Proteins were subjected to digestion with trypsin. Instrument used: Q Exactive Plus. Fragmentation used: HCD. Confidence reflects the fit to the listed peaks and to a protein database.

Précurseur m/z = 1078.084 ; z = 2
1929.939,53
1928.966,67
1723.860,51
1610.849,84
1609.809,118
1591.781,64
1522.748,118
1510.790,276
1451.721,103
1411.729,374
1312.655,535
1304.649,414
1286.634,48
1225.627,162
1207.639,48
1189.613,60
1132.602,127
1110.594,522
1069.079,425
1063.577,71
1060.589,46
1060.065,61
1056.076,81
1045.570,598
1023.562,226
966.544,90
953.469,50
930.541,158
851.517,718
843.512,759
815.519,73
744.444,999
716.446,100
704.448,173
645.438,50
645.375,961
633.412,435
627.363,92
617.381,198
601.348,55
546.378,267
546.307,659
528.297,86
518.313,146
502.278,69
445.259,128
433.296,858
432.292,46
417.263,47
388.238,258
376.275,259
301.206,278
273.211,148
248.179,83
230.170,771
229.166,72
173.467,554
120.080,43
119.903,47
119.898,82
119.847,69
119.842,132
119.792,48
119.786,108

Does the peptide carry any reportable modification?
Yes. The peptide carries the following: a TMT 6/10/11-plex tag on the N-terminus and a TMT 6/10/11-plex tag on K18.

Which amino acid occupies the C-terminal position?
K, that is, lysine.

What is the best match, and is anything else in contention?
[TMT6plex]-ASGTVVVSDSGDFASIGK[TMT6plex]
Match confidence: 0.99

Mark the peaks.
- 120.080: F immonium
- 230.170: whole tag
- 273.211: a1
- 301.206: b1
- 376.275: y1
- 388.238: b2
- 417.263: a3
- 433.296: y2
- 445.259: b3
- 518.313: a4
- 528.297: b4-H2O
- 546.307: b4
- 546.378: y3
- 617.381: a5
- 627.363: b5-H2O
- 633.412: y4
- 645.375: b5
- 704.448: y5
- 716.446: a6
- 744.444: b6
- 815.519: a7
- 843.512: b7
- 851.517: y6
- 930.541: b8
- 966.544: y7
- 1023.562: y8
- 1045.570: b9
- 1069.079: prec-H2O++
- 1110.594: y9
- 1132.602: b10
- 1189.613: b11
- 1225.627: y10
- 1286.634: b12-H2O
- 1304.649: b12
- 1312.655: y11
- 1411.729: y12
- 1451.721: b13
- 1510.790: y13
- 1522.748: b14
- 1591.781: b15-H2O